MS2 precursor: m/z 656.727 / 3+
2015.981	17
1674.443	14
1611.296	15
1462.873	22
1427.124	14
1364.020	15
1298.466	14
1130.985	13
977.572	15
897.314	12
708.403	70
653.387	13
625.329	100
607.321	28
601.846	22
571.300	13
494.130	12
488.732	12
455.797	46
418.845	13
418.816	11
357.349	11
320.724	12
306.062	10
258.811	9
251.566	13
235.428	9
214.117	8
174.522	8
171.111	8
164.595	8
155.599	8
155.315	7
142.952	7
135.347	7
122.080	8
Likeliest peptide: VAIVQAALPQGIVPFVFAK
How sure: 0.90
Chemical formula: C96H154N22O22
Backbone bonds with an ion: 5 of 18
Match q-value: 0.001
Residues the ladder does not order: V1-A2, I3-A7, P9-Q10, G11-V13, P14-K19
Ions assigned: 708.40 (y6+); 977.57 (y9+ +GIV); 601.85 (y11++ +PQ); 171.11 (b2+ +VA); 653.39 (b7+)

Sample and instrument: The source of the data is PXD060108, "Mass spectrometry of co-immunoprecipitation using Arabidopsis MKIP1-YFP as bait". Organism(s): Arabidopsis thaliana. The sample: strain: Col-0; extract: anti-YFP co-immunoprecipitate. The enzyme used for digestion was trypsin. Note that the instrument was Q Exactive. Charge deconvolution was applied to those fragments whose charge was readable.